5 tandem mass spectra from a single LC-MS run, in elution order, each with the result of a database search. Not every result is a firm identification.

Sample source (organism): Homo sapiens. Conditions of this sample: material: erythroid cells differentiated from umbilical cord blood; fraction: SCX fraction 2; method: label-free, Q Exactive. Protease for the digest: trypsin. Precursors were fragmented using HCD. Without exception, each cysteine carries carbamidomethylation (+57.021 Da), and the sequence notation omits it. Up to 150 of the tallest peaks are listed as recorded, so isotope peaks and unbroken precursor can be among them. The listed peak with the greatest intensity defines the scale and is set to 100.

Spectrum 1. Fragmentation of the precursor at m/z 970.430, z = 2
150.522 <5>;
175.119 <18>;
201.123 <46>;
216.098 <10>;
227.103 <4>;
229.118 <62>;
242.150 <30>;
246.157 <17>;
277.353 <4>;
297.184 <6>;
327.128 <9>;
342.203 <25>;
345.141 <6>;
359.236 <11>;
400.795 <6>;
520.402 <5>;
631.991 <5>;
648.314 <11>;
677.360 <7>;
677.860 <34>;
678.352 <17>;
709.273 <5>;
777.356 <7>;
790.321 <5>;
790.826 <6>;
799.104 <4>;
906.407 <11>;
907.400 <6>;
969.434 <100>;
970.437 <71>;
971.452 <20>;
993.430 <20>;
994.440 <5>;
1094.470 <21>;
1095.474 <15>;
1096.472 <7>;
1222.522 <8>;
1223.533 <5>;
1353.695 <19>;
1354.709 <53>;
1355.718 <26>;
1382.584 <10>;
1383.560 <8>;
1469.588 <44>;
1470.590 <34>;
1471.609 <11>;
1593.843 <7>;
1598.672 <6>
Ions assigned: y1 = 175.119, y2 = 246.157, y3 = 359.236, y5 = 648.314, y6 = 777.356, y7 = 906.407, y8 = 993.430, y9 = 1094.470, y10 = 1222.522, y11 = 1382.584, y12 = 1469.588, b2 = 229.118, b3 = 342.203, y13-H2O^2 = 790.321, y13-NH3^2 = 790.826, a2 = 201.123, internal QS = 216.098, internal LQ = 242.150, y8 M+1 = 994.440, y9 M+1 = 1095.474, y9 M+2 = 1096.472, y10 M+1 = 1223.533, y12 M+1 = 1470.590
Proposed peptide: DILQSCQTSEECELAR via the M+1 peak [highly likely, 90%]
Modified residues: only the fixed ones
Calculated monoisotopic mass: 1937.8459 Da
Bond coverage: 13 of 15
Protein: Multiple inositol polyphosphate phosphatase 1 (MINPP1, Q9UNW1)
Location: 464-479
Organism: Homo sapiens

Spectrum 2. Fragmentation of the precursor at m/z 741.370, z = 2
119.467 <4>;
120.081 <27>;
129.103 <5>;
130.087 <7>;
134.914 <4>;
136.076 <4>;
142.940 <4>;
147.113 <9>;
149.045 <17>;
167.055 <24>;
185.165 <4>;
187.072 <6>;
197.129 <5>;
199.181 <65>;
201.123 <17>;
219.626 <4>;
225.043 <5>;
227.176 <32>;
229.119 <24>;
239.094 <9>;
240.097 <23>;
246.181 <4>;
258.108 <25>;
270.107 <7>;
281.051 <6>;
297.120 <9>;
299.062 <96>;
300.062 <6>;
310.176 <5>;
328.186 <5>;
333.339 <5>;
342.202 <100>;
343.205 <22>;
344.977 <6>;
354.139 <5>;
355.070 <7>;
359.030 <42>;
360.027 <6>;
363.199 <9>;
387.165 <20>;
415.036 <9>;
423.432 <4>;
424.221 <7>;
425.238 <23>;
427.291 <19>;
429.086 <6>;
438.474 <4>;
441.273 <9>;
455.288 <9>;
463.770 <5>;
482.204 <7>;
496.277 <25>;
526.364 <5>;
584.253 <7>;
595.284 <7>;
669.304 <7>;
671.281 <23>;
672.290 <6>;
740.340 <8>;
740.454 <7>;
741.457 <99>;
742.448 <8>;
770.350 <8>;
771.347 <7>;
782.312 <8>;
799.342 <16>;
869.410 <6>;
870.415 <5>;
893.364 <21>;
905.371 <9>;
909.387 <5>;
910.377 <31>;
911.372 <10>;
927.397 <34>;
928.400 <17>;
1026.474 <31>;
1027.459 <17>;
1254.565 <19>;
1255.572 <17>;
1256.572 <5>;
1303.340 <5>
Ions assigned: y1 = 147.113, y2 = 310.176, y3 = 424.221, y4 = 584.253, y5 = 671.281, y6 = 799.342, y7 = 927.397, y8 = 1026.474, y10 = 1254.565, b2 = 227.176, b3 = 342.202, b4 = 455.288, y1-H2O = 129.103, y1-NH3 = 130.087, y6-NH3 = 782.312, y7-H2O = 909.387, y7-NH3 = 910.377, a2 = 199.181, a4 = 427.291, internal DLV = 328.186, internal LDLV = 441.273, immonium Y = 136.076, b3 M+1 = 343.205, y5 M+1 = 672.290, y7 M+1 = 928.400, y10 M+1 = 1255.572, y10 M+2 = 1256.572
Proposed peptide: LLDLVQQSCNYK via the M+1 peak [highly likely, 90%]
Modified residues: only the fixed ones
Calculated monoisotopic mass: 1479.7392 Da
Bond coverage: 10 of 11
Protein: NHP2-like protein 1 (SNU13, P55769)
Location: 22-33
Organism: Homo sapiens

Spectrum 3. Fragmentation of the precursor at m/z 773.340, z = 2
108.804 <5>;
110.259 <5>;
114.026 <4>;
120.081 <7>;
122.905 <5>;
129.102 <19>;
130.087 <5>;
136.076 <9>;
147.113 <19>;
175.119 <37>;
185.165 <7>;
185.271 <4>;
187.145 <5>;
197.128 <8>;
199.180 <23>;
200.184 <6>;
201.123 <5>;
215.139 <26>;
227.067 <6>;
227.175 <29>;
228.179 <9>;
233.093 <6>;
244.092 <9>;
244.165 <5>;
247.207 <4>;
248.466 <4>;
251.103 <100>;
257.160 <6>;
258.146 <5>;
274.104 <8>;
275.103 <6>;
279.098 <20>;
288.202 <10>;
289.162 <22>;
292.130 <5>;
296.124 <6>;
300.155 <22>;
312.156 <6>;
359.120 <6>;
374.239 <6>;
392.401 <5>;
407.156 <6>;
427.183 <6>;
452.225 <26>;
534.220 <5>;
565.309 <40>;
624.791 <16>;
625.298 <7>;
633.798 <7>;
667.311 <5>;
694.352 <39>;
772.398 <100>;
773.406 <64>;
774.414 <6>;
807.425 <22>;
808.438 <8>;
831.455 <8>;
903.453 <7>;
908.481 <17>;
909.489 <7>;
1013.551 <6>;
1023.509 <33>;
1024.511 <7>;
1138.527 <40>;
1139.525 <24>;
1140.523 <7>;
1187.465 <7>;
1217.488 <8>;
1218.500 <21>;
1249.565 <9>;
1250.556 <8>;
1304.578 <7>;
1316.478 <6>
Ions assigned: y1 = 175.119, y2 = 289.162, y3 = 452.225, y4 = 565.309, y5 = 694.352, y7 = 908.481, y8 = 1023.509, y9 = 1138.527, y10^2 = 633.798, b2 = 279.098, b3 = 407.156, y10-NH3 = 1249.565, y10-H2O^2 = 624.791, a2 = 251.103, internal TL-CO = 187.145, internal TL-H2O = 197.128, internal TL = 215.139, internal QD = 244.092, internal YQ = 292.130, internal QDD = 359.120, immonium Y = 136.076, y10-H2O^2 M+1 = 625.298, y7 M+1 = 909.489, y8 M+1 = 1024.511, y9 M+1 = 1139.525, y9 M+2 = 1140.523
Proposed peptide: DYQDDTLELYNR via the M+1 peak [more likely than not, 80%]; DYQ[Deamidated]DDTLELYNR [less likely, 10%]
The extra dalton could be deamidation or an isotope peak.
Protein: YLP motif-containing protein 1 (YLPM1, P49750)
Location: 1233-1244
Organism: Homo sapiens

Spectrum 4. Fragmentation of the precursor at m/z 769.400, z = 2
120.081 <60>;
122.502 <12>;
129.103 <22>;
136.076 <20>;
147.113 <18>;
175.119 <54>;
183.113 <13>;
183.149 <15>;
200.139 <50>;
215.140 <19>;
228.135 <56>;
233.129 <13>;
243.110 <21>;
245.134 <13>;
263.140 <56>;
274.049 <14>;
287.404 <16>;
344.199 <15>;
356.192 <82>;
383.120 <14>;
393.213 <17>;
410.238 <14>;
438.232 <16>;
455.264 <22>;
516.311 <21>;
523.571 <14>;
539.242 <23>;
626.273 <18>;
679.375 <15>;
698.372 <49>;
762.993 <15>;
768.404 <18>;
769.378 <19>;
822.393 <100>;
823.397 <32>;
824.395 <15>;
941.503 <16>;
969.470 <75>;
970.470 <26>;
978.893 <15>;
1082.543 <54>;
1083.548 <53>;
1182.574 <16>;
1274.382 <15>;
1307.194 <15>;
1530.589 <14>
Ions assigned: y1 = 147.113, y4 = 539.242, y5 = 626.273, y7 = 822.393, y8 = 969.470, y9 = 1082.543, b2 = 228.135, b3 = 356.192, b4 = 455.264, y1-H2O = 129.103, b4-NH3 = 438.232, b6-NH3 = 698.372, a2 = 200.139, internal NQ = 243.110, internal FPV = 344.199, immonium F = 120.081, immonium Y = 136.076, y7 M+1 = 823.397, y7 M+2 = 824.395, y8 M+1 = 970.470, y9 M+1 = 1083.548
Proposed peptide: LNQVIFPVSYNDK via the M+1 peak [highly likely, 90%]
Modified residues: none
Calculated monoisotopic mass: 1535.7984 Da
Bond coverage: 8 of 12
Protein: N-alpha-acetyltransferase 50 (NAA50, Q9GZZ1)
Location: 22-34
Organism: Homo sapiens

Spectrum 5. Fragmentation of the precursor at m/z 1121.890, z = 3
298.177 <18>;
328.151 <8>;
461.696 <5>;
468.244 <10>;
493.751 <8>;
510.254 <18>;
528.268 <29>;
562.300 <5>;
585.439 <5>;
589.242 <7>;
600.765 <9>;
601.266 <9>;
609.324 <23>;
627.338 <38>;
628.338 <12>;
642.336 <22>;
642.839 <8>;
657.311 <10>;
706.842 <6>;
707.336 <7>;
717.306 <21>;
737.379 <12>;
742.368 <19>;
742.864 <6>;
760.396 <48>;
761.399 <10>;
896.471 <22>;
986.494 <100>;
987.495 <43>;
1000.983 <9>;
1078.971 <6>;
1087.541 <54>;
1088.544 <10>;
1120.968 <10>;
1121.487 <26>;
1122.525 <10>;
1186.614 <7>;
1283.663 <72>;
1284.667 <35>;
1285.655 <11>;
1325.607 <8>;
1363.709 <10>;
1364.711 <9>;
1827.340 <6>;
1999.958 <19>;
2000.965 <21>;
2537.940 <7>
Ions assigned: y5 = 562.300, y7 = 760.396, y9 = 986.494, y9^2 = 493.751, y10 = 1087.541, y11 = 1186.614, y12 = 1283.663, y12^2 = 642.336, y19 = 1999.958, b3 = 328.151, b5 = 528.268, b6 = 627.338, b9 = 896.471, b13 = 1363.709, b5-H2O = 510.254, b6-H2O = 609.324, internal VPT = 298.177, internal PELQ = 468.244, b6 M+1 = 628.338, y12^2 M+1 = 642.839, y7 M+1 = 761.399, y9 M+1 = 987.495, y10 M+1 = 1088.544, y12 M+1 = 1284.667, b13 M+1 = 1364.711, y19 M+1 = 2000.965
Proposed peptide: TPETVVPTAPELQPSTSTDQPVTPEPTSQATR via the M+1 peak [more likely than not, 80%]; TPETVVPTAPELQPSTSTDQ[Deamidated]PVTPEPTSQATR [less likely, 5%]
The extra dalton could be deamidation or an isotope peak.
Protein: Mediator of DNA damage checkpoint protein 1 (MDC1, Q14676)
Location: 1444-1475
Organism: Homo sapiens